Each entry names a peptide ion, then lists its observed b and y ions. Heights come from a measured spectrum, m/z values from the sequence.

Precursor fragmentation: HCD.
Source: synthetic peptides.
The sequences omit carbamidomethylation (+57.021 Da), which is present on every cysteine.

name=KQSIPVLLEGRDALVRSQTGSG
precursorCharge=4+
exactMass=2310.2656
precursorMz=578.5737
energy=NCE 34
mz	relative abundance %	Ion
163.071	72	y2+
220.093	7	y3+
257.161	18	b2+
277.668	8	b5++
344.193	10	b3+
457.277	100	b4+
554.330	12	b5+
652.339	18	y13++
653.398	43	b6+
692.332	8	y7+
704.401	9	b13++
716.861	20	y14++
766.482	17	b7+
773.403	56	y15++
791.401	9	y8+
829.945	31	y16++
975.522	8	y10+

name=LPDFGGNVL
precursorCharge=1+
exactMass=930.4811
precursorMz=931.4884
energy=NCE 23
mz	relative abundance %	Ion
211.144	2	b2+
231.170	1	y2+
326.171	2	b3+
459.256	1	y5+
473.239	12	b4+
530.261	8	b5+
587.282	9	b6+
606.325	12	y6+
701.325	30	b7+
721.352	4	y7+
800.394	100	b8+
818.404	23	y8+

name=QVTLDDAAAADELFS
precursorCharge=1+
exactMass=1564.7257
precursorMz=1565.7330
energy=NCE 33
mz	relative abundance %	Ion
228.134	100	b2+
329.182	72	b3+
442.266	35	b4+
743.357	53	b7+
814.394	32	b8+

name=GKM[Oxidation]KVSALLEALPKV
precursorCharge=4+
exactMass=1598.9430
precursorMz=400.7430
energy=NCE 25
mz	relative abundance %	Ion
118.086	3	y1+
172.121	5	y3++
186.124	5	b2+
228.663	2	y4++
246.181	11	y2+
343.234	100	y3+
359.699	3	b7++
416.241	38	b8++
456.318	11	y4+
461.254	3	b4+
472.784	34	b9++
527.355	18	y5+
537.305	31	b10++
560.323	3	b5+
572.823	21	b11++
656.398	6	y6+
718.392	5	b7+
831.476	10	b8+

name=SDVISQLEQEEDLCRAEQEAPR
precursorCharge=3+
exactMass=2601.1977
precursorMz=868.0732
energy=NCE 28
mz	relative abundance %	Ion
175.119	1	y1+
203.066	6	b2+
272.172	1	y2+
302.135	44	b3+
343.209	4	y3+
415.219	8	b4+
472.251	1	y4+
478.749	1	y8++
502.251	3	b5+
558.764	1	y9++
600.310	3	y5+
615.306	8	y10++
630.309	2	b6+
672.820	4	y11++
729.353	1	y6+
737.341	6	y12++
743.393	2	b7+
800.390	1	y7+
801.862	8	y13++
865.892	15	y14++
872.436	1	b8+
930.413	39	y15++
986.955	40	y16++
1050.984	20	y17++
1094.500	100	y18++
1151.042	28	y19++
1200.577	3	y20++
1229.606	1	y10+

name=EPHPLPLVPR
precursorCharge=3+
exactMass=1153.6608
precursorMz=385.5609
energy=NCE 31
mz	relative abundance %	Ion
136.589	3	y2++
175.119	45	y1+
272.172	100	y2+
287.653	1	b5++
291.192	12	y5++
364.162	6	b3+
371.240	46	y3+
461.214	3	b4+
484.324	40	y4+
574.298	11	b5+
581.377	33	y5+
784.435	3	b7+
791.514	3	y7+